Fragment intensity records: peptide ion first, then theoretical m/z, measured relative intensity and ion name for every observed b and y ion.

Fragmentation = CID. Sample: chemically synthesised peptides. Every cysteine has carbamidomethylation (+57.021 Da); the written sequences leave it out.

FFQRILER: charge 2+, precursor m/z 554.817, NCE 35
934.515 1.00 <b7>
175.119 0.41 <y1>
530.330 0.34 <y4>
805.472 0.26 <b6>
417.246 0.19 <y3>
579.304 0.19 <b4>
304.162 0.11 <y2>
481.283 0.11 <y7(2+)>
692.388 0.11 <b5>
295.144 0.08 <b2>
407.748 0.07 <y6(2+)>
423.203 0.06 <b3>
343.719 0.02 <y5(2+)>
403.240 0.02 <b6(2+)>
467.761 0.02 <b7(2+)>
686.431 0.02 <y5>
814.489 0.02 <y6>

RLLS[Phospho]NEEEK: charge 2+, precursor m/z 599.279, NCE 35
550.275 1.00 <b4>
276.155 0.02 <y2>
464.687 0.02 <y7(2+)>
922.403 0.02 <b7>
270.192 0.01 <b2>
534.241 0.01 <y4>
648.284 0.01 <y5>
928.366 0.01 <y7>
1051.446 0.01 <b8>

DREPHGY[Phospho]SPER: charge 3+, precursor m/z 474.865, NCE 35
511.708 1.00 <y8(2+)>
401.214 0.82 <y3>
463.182 0.49 <y7(2+)>
788.297 0.34 <y6>
304.162 0.30 <y2>
468.174 0.21 <b7(2+)>
624.738 0.19 <b10(2+)>
318.148 0.15 <b5(2+)>
175.119 0.13 <y1>
394.652 0.12 <y6(2+)>
635.290 0.12 <b5>
488.246 0.11 <y4>
272.135 0.05 <b2>
346.659 0.05 <b6(2+)>
654.280 0.05 <y10(2+)>
731.276 0.04 <y5>
201.111 0.03 <y3(2+)>
498.231 0.03 <b4>
560.216 0.03 <b9(2+)>
576.229 0.03 <y9(2+)>
244.627 0.02 <y4(2+)>
366.142 0.02 <y5(2+)>
249.619 0.01 <b4(2+)>

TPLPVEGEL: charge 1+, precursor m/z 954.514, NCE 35
643.330 1.00 <y6>
823.420 0.34 <b8>
756.414 0.25 <y7>
637.356 0.19 <b6>
508.313 0.10 <b5>
447.209 0.04 <y4>
694.377 0.04 <b7>
853.467 0.03 <y8>
312.192 0.02 <b3>
409.245 0.02 <b4>

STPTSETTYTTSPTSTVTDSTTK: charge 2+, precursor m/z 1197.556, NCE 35
1137.563 1.00 <y11>
1426.691 0.94 <y14>
1103.516 0.89 <y21(2+)>
1224.595 0.79 <y12>
1325.643 0.46 <y13>
1589.754 0.32 <y15>
1690.802 0.16 <y16>
652.315 0.13 <y6>
751.383 0.13 <y7>
1170.516 0.13 <b11>
1791.849 0.12 <y17>
968.421 0.10 <b9>
1069.468 0.09 <b10>
939.463 0.08 <y9>
852.431 0.07 <y8>
1257.548 0.07 <b12>
436.240 0.06 <y4>
1154.040 0.06 <y22(2+)>
805.357 0.04 <b8>
1040.511 0.04 <y10>
1958.871 0.04 <b19>
551.267 0.03 <y5>
896.428 0.03 <y17(2+)>
1742.797 0.03 <b17>
1920.892 0.03 <y18>
704.310 0.02 <b7>
1004.466 0.02 <y19(2+)>
603.262 0.01 <b6>
1455.649 0.01 <b14>
1542.681 0.01 <b15>
1643.728 0.01 <b16>

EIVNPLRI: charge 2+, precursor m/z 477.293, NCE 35
498.340 1.00 <y4>
612.383 0.37 <y5>
411.745 0.27 <b7(2+)>
711.451 0.23 <y6>
356.229 0.17 <y6(2+)>
342.202 0.15 <b3>
288.203 0.13 <y2>
243.134 0.11 <b2>
306.695 0.09 <y5(2+)>
456.245 0.09 <b4>
412.771 0.06 <y7(2+)>
822.483 0.05 <b7>
401.287 0.04 <y3>
666.382 0.01 <b6>

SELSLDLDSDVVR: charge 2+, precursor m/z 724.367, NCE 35
918.453 1.00 <y8>
690.342 0.56 <y6>
616.330 0.53 <y11(2+)>
1118.569 0.40 <y10>
803.426 0.38 <y7>
1031.537 0.30 <y9>
575.315 0.25 <y5>
645.309 0.16 <b6>
330.166 0.11 <b3>
488.283 0.11 <y4>
758.393 0.11 <b7>
873.420 0.11 <b8>
530.282 0.10 <b5>
417.198 0.08 <b4>
1231.653 0.08 <y11>
1273.616 0.07 <b12>
217.082 0.06 <b2>
274.187 0.06 <y2>
1174.547 0.06 <b11>
373.256 0.05 <y3>
960.452 0.05 <b9>
1075.479 0.04 <b10>
516.272 0.03 <y9(2+)>
559.788 0.01 <y10(2+)>